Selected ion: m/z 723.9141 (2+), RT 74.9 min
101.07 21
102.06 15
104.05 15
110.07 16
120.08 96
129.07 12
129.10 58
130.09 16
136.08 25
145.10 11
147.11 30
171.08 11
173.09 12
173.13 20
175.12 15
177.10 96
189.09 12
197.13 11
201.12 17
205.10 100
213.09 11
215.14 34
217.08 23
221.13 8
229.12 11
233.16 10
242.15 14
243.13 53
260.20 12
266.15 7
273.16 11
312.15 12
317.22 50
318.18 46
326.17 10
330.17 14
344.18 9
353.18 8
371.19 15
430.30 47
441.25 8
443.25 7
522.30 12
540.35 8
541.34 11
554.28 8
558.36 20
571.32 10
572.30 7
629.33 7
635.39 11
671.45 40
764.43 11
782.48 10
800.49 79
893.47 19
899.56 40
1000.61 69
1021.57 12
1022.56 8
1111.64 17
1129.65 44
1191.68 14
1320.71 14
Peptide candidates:
1) GFLETVELQIGLK (prob. 99%)
Modified residues: none; Formula: C67H111N15O20; Error: +0.5 ppm; Matched intensity: 76%; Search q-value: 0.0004; Taxon: Drosophila melanogaster
Ions assigned:
* 101.07 = imm(Q)
* 102.06 = imm(E)
* 120.08 = imm(F)
* 129.10 = y1-H2O
* 130.09 = y1-NH3
* 147.11 = y1
* 173.13 = TV-CO internal
* 177.10 = a2
* 201.12 = TV internal
* 205.10 = b2
* 215.14 = LE-CO internal
* 229.12 = VE internal
* 242.15 = LQ internal
* 243.13 = LE internal
* 260.20 = y2
* 312.15 = ETV-H2O internal
* 317.22 = y3
* 318.18 = b3
* 326.17 = LET-H2O internal
* 330.17 = ETV internal
* 344.18 = LET internal
* 353.18 = ELQ-H2O internal
* 371.19 = ELQ internal
* 430.30 = y4
* 443.25 = LETV internal
* 558.36 = y5
* 629.33 = b6-H2O
* 671.45 = y6
* 782.48 = y7-H2O
* 800.49 = y7
* 899.56 = y8
* 1000.61 = y9
* 1111.64 = y10-H2O
* 1129.65 = y10

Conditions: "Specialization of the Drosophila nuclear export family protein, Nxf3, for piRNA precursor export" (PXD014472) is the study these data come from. Sample organism: Drosophila melanogaster. Digest: trypsin. MS/MS on Q Exactive HF, fragmentation by HCD.